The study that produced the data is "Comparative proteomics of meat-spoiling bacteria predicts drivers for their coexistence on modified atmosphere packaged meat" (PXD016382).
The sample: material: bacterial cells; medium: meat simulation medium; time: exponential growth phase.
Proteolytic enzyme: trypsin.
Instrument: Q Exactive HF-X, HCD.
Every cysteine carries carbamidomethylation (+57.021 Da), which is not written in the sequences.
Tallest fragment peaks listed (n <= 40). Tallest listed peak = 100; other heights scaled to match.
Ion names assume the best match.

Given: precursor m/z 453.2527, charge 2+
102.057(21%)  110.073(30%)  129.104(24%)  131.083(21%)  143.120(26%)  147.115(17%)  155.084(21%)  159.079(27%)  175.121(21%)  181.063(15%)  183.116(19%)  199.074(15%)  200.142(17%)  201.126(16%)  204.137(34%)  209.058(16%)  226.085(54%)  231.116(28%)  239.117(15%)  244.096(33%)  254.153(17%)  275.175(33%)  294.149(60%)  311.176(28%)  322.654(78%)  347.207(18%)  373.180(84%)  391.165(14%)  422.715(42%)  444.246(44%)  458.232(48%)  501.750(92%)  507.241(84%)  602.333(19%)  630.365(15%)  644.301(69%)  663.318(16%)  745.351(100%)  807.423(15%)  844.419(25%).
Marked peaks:
- 147.115: y1
- 204.137: y2
- 275.175: y3
- 444.246: p-18^2
- 630.365: y6
Best candidate: QFNQIAGK - probable, 90%
Formula: C40H64N12O12; Matched intensity: 10%; Order not fixed by the main ion series: Q1-F2, N3-I5